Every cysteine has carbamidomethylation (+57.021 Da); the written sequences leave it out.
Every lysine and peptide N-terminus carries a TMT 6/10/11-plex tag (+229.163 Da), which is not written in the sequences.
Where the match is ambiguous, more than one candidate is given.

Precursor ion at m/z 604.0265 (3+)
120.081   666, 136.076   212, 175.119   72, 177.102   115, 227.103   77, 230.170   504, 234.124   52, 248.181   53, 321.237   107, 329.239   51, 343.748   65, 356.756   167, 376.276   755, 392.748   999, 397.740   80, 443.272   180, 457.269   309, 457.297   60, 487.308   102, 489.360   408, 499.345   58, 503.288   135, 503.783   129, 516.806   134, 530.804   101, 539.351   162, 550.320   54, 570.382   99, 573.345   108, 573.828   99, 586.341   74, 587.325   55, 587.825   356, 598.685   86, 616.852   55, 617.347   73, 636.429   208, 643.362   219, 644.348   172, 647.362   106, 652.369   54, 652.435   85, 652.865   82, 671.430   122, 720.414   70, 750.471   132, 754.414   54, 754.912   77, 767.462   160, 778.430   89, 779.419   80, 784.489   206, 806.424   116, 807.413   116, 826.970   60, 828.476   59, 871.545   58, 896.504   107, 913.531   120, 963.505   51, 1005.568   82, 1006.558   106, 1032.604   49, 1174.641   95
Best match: RLGLDEFNFIK
Assignment confidence: 99%
Other candidates: nothing close
Mods: only the fixed ones
Calculated monoisotopic mass: 1809.0554 Da
Matched intensity: 56%
Bond coverage: 6 of 10
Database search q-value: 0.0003
Neutral mass: 1809.058 Da
Order not shown by the fragments: R1-D5
Ions assigned: 376.276 = y1 | 489.360 = y2 | 636.429 = y3 | 750.471 = y4 | 784.489 = b5 | 392.748 = b5 2+ | 913.531 = b6 | 457.269 = b6 2+ | 530.804 = b7 2+ | 1174.641 = b8 | 587.825 = b8 2+ | 647.362 = y9-H2O 2+ | 539.351 = b3-NH3 | 652.435 = b4-NH3 | 767.462 = b5-NH3 | 896.504 = b6-NH3 | 120.081 = Imm-F | 230.170 = intact tag

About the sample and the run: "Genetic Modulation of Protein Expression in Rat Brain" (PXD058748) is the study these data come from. The sample originates from Rattus norvegicus. The sample: material: whole brain. The peptides result from digestion with trypsin. Spectra were recorded on Orbitrap Fusion using HCD fragmentation.